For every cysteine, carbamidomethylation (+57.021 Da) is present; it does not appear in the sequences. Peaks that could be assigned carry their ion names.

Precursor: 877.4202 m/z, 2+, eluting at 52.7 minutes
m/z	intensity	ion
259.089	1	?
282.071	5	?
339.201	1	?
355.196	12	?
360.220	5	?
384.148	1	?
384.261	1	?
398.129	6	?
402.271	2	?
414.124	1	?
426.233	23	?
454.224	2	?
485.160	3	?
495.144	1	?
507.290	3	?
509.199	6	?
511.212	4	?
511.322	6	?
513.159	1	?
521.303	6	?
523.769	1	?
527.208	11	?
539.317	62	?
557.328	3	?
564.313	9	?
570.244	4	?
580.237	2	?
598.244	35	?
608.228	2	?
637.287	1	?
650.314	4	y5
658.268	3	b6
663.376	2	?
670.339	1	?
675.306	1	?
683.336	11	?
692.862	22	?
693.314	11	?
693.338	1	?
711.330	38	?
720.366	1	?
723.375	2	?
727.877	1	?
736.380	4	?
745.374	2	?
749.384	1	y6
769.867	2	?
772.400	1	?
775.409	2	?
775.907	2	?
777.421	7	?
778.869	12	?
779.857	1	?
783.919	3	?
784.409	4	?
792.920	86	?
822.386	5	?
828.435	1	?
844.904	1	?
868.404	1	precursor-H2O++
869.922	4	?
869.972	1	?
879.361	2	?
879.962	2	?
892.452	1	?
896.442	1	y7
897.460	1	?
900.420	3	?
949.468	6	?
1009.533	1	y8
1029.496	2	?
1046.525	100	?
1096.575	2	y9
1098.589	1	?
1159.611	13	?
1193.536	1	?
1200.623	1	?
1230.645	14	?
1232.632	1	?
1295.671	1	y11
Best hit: AEEEAQSLFVTECIK
Certainty: probable, 90%
Modifications: only the fixed ones | Chemical formula: C75H120N18O28S | Theoretical neutral mass: 1752.8240 Da | Matched intensity: 2% | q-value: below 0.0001 | Protein: Dedicator of cytokinesis protein 9 (DOCK9, Q9BZ29) | Position in protein: 101-115 | Taxon: Homo sapiens | Observed mass: 1752.826 Da

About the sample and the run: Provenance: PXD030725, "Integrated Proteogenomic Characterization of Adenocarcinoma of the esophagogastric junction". Taxonomy: Homo sapiens. The sample: material: esophagogastric junction tissue. Protease: trypsin. The instrument in this experiment was autoflex.